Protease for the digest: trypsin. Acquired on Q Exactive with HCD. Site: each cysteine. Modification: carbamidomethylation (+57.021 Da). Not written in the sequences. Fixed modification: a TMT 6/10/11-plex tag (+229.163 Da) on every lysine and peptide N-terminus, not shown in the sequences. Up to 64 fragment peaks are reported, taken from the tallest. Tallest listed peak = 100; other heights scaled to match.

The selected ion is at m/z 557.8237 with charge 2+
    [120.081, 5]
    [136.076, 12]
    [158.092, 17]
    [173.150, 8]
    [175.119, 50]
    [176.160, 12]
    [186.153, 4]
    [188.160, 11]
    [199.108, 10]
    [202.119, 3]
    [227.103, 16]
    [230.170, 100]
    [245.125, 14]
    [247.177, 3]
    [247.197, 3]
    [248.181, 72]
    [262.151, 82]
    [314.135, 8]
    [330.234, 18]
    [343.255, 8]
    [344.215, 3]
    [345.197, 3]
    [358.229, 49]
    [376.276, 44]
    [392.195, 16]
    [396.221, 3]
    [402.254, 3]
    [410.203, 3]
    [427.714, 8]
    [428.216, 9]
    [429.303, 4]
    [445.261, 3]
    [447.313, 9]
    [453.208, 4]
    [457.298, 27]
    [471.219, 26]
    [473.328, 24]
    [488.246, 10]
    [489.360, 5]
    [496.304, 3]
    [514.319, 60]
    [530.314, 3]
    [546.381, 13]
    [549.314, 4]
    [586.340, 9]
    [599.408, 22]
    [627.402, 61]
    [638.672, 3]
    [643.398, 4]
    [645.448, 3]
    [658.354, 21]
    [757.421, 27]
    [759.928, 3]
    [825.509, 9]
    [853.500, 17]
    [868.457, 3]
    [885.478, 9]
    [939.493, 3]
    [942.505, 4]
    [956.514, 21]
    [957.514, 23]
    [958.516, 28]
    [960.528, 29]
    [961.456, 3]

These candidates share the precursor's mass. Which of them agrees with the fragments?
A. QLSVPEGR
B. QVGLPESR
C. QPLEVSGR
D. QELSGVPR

Choice B, QVGLPESR. For the b and y ions, the match counts are 3 for A, 10 for B, 3 for C and 3 for D.

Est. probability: 98%
Marked peaks: y(1)-17 at 158.092, y(1) at 175.119, int. PE-28 at 199.108, int. PE at 227.103, intact tag at 230.170, y(2)-17 at 245.125, y(2) at 262.151, int. PES at 314.135, a(1) at 330.234, b(1) at 358.229, a(2) at 429.303, b(2) at 457.298, y(4)-17 at 471.219, y(4) at 488.246, b(3)-18 at 496.304, b(3) at 514.319, precursor-17^2 at 549.314, a(4) at 599.408, b(4) at 627.402, y(6) at 658.354, y(7) at 757.421, a(6) at 825.509, b(6) at 853.500